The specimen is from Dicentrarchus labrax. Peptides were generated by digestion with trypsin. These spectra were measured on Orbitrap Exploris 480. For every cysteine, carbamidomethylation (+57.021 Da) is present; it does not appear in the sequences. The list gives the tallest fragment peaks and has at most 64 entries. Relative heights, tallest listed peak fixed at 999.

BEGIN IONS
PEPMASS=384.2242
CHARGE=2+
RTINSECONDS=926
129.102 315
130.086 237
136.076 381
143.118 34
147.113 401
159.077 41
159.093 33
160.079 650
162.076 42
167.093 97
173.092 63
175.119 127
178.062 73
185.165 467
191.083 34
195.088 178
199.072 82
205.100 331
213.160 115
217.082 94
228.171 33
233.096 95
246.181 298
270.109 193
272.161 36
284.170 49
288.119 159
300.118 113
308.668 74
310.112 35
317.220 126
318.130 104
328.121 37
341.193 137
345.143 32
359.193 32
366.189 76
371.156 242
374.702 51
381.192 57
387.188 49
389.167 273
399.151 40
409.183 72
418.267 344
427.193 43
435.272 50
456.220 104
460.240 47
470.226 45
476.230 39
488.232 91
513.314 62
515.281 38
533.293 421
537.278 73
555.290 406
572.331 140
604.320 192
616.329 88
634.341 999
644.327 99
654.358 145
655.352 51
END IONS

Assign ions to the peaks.
mz,ion
147.11,y1
284.17,y2
341.19,y3
456.22,y4
555.29,y5
654.36,y6
213.16,b2
129.10,y1-H2O
130.09,y1-NH3
537.28,y5-H2O
185.17,a2
310.11,internal DGH
409.18,internal VDGH

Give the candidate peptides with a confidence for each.
LVVDGHK - 0.99